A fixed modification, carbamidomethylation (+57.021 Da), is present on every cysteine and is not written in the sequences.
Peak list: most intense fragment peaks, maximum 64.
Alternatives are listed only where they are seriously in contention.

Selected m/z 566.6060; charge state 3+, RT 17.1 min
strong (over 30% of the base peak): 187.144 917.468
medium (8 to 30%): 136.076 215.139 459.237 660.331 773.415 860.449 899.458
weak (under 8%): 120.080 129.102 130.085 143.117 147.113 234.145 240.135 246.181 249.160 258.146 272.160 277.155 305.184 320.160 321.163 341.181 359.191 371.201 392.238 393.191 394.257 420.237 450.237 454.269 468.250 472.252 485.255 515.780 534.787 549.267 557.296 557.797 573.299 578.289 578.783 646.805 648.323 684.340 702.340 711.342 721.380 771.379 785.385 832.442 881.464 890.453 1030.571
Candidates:
1. YLEHGEHGGHLYGTK	high, 90%
Chemical formula: C76H108N22O23 | Calculated monoisotopic mass: 1696.7958 Da | Mass error: +0.2 ppm | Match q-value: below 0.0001 | Measured neutral mass: 1696.796 Da
Peaks accounted for:
147.11 y1 +K
305.18 y3 +GT
468.25 y4 +Y
832.44 y8
485.26 y9 2+ +H
578.29 y11 2+ +GE
646.81 y12 2+ +H
711.34 y13 2+ +E
277.16 b2 +YL
129.10 y1-H2O
130.09 y1-NH3
450.24 y4-H2O
702.34 y13-H2O 2+
249.16 a2
136.08 imm Y

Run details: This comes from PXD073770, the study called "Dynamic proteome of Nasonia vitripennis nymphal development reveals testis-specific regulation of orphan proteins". Species: Nasonia vitripennis. Digested with trypsin. Note that the instrument was Q Exactive HF.